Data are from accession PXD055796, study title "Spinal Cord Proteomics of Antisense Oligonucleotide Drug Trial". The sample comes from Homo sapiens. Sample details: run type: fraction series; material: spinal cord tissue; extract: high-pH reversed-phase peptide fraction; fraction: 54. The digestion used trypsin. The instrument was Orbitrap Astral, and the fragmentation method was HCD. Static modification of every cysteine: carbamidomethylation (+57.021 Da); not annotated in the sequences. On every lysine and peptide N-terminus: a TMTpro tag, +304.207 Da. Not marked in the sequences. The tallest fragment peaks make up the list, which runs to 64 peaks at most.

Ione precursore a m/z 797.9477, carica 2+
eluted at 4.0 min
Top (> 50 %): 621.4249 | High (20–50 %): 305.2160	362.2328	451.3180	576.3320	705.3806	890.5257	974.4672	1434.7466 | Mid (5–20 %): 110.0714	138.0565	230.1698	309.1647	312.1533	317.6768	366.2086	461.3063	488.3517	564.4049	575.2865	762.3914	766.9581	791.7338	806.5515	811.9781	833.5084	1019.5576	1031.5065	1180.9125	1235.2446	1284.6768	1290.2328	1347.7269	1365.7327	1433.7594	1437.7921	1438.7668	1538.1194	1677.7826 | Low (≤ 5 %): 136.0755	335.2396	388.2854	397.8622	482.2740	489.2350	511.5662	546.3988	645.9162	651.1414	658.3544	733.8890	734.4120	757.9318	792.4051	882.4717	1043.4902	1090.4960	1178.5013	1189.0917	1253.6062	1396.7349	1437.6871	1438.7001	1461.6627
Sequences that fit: {"GVDEGPN(deam)GLK": "99%"}
Modifications: deamidation on N7
Molecular formula: C57[13C]14H117N13[15N]4O23
Monoisotopic mass: 1593.8859 Da
Precursor error: -3.2 ppm
Share of listed intensity explained: 56%
Bond coverage: 8 of 9
Observed mass: 1593.881 Da
Order not fixed by the main ion series: P6-N7
Fragment assignments:
ion	m/z
whole tag	305.2160
b1	362.2328
y1	451.3180
b2	461.3063
y2	564.4049
b3	576.3320
y3	621.4249
b4	705.3806
b5	762.3914
y5	833.5084
y6	890.5257
b7	974.4672
y7	1019.5576
b8	1031.5065